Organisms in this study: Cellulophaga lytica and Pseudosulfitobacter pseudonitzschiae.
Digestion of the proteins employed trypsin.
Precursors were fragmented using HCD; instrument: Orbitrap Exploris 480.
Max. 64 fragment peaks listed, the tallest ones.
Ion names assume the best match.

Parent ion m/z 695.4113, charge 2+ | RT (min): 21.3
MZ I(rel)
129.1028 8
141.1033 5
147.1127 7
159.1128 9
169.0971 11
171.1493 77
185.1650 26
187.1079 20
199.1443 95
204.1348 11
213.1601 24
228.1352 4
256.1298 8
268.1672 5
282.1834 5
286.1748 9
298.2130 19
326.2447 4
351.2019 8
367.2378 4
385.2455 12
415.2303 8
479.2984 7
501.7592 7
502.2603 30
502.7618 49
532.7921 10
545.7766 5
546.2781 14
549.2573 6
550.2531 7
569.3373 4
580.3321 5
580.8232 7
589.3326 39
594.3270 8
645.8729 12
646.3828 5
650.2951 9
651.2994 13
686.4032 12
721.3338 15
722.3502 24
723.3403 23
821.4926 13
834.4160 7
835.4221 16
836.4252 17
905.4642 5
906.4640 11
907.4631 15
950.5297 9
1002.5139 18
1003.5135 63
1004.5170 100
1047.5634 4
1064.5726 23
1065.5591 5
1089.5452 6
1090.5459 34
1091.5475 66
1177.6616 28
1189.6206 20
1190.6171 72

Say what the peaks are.
y1 = 147.11 | y2 = 204.13 | y3 = 351.20 | y4 = 479.30 | y5 = 594.33 | y7 = 821.49 | y8 = 950.53 | y9 = 1064.57 | y9++ = 532.79 | y10 = 1177.66 | y10++ = 589.33 | y11++ = 645.87 | b2 = 213.16 | b3 = 326.24 | b5 = 569.34 | y1-H2O = 129.10 | y2-NH3 = 187.11 | y10-H2O++ = 580.33 | y10-NH3++ = 580.82 | a2 = 185.17 | prec-H2O++ = 686.40

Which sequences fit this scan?
1. VILNEVKDKFGK [confident, 99%]
Another precursor seems to contribute: VVVSPAIATSDAEK/2 at m/z 693.88, with b2 = 199.14 | b3 = 298.21 | b4 = 385.25 | y7 = 721.33 | y8 = 834.42 | y9 = 905.46 | y10 = 1002.51 | y11 = 1089.55